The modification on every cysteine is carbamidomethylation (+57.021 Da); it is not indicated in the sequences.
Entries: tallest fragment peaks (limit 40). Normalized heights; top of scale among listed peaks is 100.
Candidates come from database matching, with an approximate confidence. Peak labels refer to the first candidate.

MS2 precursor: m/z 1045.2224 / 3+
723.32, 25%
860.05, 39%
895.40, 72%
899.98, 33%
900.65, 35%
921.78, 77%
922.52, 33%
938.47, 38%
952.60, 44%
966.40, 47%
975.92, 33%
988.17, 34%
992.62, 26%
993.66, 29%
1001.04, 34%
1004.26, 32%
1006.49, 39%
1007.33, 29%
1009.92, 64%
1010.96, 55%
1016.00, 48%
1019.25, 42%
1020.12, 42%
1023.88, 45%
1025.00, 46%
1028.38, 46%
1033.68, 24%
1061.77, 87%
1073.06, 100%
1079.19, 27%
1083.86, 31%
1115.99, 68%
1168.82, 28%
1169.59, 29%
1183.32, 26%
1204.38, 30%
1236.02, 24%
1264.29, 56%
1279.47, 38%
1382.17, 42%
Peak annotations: 899.98 (y17²⁺), 1204.38 (y23²⁺), 1168.82 (y22²⁺)
Peptide matches:
  VADALANAAGHLDDLPGALSALSDLHAHKLR as its M+1 isotope: 0.40
  VADALAN[+0.9840]AAGHLDDLPGALSALSDLHAHKLR: 0.05
  another sequence or form: 0.55

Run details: Cleavage enzyme: trypsin. Spectra were acquired by CID fragmentation. Fragment masses are of low resolution, good to about 0.5 m/z.